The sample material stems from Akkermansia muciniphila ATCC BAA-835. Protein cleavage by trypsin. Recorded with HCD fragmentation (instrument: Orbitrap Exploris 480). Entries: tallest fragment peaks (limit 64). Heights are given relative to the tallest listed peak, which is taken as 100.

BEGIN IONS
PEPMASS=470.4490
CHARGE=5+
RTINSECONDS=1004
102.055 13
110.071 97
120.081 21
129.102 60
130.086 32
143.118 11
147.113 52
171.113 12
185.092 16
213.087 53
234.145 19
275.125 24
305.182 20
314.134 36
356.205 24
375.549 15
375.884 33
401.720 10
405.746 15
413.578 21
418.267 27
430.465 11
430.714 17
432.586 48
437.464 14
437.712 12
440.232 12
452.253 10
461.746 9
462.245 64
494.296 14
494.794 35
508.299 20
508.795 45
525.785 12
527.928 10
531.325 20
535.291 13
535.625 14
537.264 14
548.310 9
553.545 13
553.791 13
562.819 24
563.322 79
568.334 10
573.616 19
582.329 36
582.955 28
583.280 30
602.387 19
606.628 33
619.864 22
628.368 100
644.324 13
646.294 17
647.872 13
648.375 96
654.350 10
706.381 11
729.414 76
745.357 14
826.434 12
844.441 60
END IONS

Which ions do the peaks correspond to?
102.055 imm(E) | 110.071 imm(H) | 129.102 y1-H2O | 130.086 y1-NH3 | 147.113 y1 | 234.145 y2 | 275.125 b2 | 305.182 y3 | 405.746 y8^2 | 418.267 y4 | 535.291 y16^3 | 535.625 y16^3 13C | 537.264 b15^3 | 548.310 y11^2 | 602.387 y6 | 606.628 b17^3 | 644.324 b18^3 | 646.294 b5 | 745.357 b6

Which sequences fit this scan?
HHLEEVHGGKEGLDAHALLASK (near certain)

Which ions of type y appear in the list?
y1, y2, y3, y4, y6, y8, y11 and y16.

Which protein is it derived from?
Fucosyltransferase C-terminal domain-containing protein (Amuc_0760, B2UQ61), residues 104 to 125.

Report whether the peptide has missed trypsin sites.
Number missed: 1, directly after K10.